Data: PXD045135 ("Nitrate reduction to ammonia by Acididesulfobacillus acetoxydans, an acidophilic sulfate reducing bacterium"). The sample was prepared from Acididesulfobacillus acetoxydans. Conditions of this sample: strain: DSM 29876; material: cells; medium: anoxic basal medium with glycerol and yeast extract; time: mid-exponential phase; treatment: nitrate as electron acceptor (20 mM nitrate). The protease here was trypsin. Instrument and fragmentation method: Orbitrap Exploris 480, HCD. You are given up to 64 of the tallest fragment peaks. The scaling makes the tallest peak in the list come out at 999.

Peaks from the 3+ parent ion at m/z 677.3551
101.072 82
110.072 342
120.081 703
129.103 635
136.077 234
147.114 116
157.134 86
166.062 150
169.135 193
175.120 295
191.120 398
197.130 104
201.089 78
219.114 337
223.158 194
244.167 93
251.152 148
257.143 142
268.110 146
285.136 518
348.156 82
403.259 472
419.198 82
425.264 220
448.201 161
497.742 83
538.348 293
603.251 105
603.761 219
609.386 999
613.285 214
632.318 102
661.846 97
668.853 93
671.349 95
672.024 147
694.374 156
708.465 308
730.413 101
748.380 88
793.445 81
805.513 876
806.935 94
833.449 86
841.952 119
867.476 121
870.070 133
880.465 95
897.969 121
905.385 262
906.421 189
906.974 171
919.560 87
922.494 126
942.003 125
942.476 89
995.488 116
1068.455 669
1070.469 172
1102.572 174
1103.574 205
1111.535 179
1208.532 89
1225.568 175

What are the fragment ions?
[(175.120, "y1"), (425.264, "y3"), (538.348, "y4"), (609.386, "y5"), (708.465, "y6"), (805.513, "y7"), (403.259, "y7(2+)"), (919.560, "y8"), (841.952, "y15(2+)"), (942.003, "y17(2+)"), (219.114, "b2"), (348.156, "b3"), (419.198, "b4"), (1111.535, "b10"), (1225.568, "b11"), (613.285, "b11(2+)"), (833.449, "y15-NH3(2+)"), (897.969, "y16-NH3(2+)"), (1208.532, "b11-NH3"), (191.120, "a2"), (671.349, "prec-H2O(3+)"), (169.135, "internal PV-CO"), (197.130, "internal PV"), (201.089, "internal AE"), (223.158, "internal LH-CO"), (251.152, "internal LH"), (110.072, "immonium H"), (120.081, "immonium F"), (136.077, "immonium Y")]

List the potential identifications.
1. FAEAAKSYENNPVALHLR [secure]

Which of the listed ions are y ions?
y1, y3, y4, y5, y6, y7, y8, y15 and y17.

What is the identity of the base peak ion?
The signal at m/z 609.386 corresponds to y5, namely the last 5 residues (ALHLR), charge 1+.

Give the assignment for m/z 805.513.
m/z 805.513, ion y7, the last 7 residues (PVALHLR), charge 1+.